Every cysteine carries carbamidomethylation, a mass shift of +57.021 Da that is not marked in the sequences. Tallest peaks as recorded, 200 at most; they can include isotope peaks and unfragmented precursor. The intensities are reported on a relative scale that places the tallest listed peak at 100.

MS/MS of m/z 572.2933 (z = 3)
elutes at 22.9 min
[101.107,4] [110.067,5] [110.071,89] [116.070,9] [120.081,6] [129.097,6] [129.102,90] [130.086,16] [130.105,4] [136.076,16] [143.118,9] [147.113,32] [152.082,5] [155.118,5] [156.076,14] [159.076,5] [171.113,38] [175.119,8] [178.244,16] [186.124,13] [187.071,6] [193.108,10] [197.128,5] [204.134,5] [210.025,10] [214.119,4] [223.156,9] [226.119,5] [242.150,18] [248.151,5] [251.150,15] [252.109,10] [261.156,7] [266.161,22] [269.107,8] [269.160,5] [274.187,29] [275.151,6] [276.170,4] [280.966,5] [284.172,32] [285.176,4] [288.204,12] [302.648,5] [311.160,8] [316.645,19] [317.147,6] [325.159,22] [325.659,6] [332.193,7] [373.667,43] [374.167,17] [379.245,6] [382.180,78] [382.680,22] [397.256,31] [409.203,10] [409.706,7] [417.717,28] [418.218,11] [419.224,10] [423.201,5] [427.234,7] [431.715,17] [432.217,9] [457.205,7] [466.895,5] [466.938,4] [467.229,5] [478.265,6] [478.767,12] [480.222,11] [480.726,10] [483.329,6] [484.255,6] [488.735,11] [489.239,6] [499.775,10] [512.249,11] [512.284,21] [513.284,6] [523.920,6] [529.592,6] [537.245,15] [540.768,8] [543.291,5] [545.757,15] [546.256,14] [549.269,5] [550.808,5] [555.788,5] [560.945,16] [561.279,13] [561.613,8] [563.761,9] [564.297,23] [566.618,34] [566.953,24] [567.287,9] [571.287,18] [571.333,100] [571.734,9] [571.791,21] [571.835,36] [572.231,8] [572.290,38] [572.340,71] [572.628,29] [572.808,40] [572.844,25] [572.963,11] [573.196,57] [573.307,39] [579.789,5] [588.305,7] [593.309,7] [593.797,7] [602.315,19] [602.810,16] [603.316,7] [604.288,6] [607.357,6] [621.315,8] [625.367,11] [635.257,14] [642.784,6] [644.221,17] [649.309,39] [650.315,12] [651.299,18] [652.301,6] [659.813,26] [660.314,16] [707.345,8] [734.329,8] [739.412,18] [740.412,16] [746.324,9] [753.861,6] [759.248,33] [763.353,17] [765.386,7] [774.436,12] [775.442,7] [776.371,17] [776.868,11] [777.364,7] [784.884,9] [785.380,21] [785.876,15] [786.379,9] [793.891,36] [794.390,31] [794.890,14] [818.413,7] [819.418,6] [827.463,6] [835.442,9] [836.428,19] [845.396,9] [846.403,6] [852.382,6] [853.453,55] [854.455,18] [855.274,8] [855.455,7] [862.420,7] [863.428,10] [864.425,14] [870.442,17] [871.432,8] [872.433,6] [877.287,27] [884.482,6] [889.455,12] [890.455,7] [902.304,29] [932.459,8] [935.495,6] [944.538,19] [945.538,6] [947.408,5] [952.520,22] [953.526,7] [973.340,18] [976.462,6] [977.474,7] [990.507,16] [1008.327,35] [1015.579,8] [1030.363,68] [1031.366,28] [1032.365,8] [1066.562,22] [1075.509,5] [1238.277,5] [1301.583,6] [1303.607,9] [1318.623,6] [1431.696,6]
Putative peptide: KGYYHNVNNLDLHK (confident)
Modified residues: none | Calculated monoisotopic mass: 1713.8587 Da | Bonds covered: 12 of 13 | Order not fixed by the main ion series: none
Interpreted peaks: 101.107 a1, 110.071 immonium H, 129.102 y1-H2O, 130.086 y1-NH3, 130.105 y1-H2O iso1, 136.076 immonium Y, 147.113 y1, 186.124 b2, 214.119 NV internal, 223.156 LH-CO internal, 251.150 LH internal, 252.109 HN internal, 266.161 y2-H2O, 284.172 y2, 285.176 y2 iso1, 316.645 b5-NH3 2+, 317.147 b5-NH3 2+ iso1, 325.159 b5 2+, 325.659 b5 2+ iso1, 373.667 b6-NH3 2+, 374.167 b6-NH3 2+ iso1, 379.245 y3-H2O, 382.180 b6 2+, 382.680 b6 2+ iso1, 397.256 y3, 423.201 b7-NH3 2+, 427.234 y7 2+, 431.715 b7 2+, 432.217 b7 2+ iso1, 457.205 NNLD internal, 480.222 b8-NH3 2+, 480.726 b8-NH3 2+ iso1, 484.255 a4, 488.735 b8 2+, 489.239 b8 2+ iso1, 512.249 b4, 512.284 y4, 513.284 y4 iso1, 529.592 y13 3+, 537.245 b9-NH3 2+, 545.757 b9 2+, 546.256 b9 2+ iso1, 566.618 p-NH3 3+, 566.953 p-NH3 3+ iso1, 567.287 p-NH3 3+ iso2, 572.290 p 3+, 572.628 p 3+ iso1, 572.963 p 3+ iso2, 593.309 y10-H2O 2+, 602.315 y10 2+, 607.357 y5-H2O, 621.315 a5, 625.367 y5, 649.309 b5, 650.315 b5 iso1, 651.299 b11-NH3 2+, 659.813 b11 2+, 660.314 b11 2+ iso1, 707.345 b12-H2O 2+, 739.412 y6, 740.412 y6 iso1, 746.324 b6-NH3, 763.353 b6, 765.386 y12 2+, 776.371 b13-NH3 2+, 776.868 b13-NH3 2+ iso1, 777.364 b13-NH3 2+ iso2, 784.884 b13 2+, 785.380 y13-NH3 2+, 785.876 y13-NH3 2+ iso1, 786.379 y13-NH3 2+ iso2, 793.891 y13 2+, 794.390 y13 2+ iso1, 794.890 y13 2+ iso2, 835.442 y7-H2O, 836.428 y7-NH3, 845.396 b7-NH3, 846.403 b7-NH3 iso1, 853.453 y7, 854.455 y7 iso1, 855.455 y7 iso2, 862.420 b7, 935.495 y8-NH3, 952.520 y8, 953.526 y8 iso1, 976.462 b8, 1066.562 y9, 1301.583 b11-NH3, 1318.623 b11, 1431.696 b12
Likely also present: KAGIILESQGK (2+, m/z 572.34): 204.134 y2, 332.193 y3, 419.224 y4, 483.329 b5, 774.436 y7, 944.538 y9, 1015.579 y10

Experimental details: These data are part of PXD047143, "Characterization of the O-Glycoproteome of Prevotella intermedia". organism=Prevotella intermedia ATCC 25611 = DSM 20706. Conditions of this sample: strain: ATCC 25611. The protease used was trypsin. Fragmentation was carried out by HCD, with Orbitrap Fusion Lumos as the instrument.